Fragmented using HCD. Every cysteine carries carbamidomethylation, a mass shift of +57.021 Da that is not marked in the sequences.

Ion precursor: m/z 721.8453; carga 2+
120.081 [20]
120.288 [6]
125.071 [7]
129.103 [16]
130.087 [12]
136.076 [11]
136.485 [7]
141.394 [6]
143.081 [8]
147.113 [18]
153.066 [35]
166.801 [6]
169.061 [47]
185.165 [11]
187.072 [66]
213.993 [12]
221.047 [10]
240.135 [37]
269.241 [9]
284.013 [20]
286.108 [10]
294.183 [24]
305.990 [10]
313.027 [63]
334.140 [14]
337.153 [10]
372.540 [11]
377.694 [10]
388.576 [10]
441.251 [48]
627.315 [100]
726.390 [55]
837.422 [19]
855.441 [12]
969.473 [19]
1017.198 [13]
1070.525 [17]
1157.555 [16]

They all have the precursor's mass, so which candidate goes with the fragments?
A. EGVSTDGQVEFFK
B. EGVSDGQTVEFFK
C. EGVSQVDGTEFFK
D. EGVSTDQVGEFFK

D, that is, EGVSTDQVGEFFK.

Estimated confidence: 0.99
Labelled peaks: 627.315 y5; 187.072 b2; 726.390 y6; 441.251 y3; 169.061 b2-18; 294.183 y2; 120.081 imm(F); 837.422 y7-17; 969.473 y8; 147.113 y1; 1070.525 y9; 129.103 y1-18; 1157.555 y10; 334.140 internal GEF; 130.087 y1-17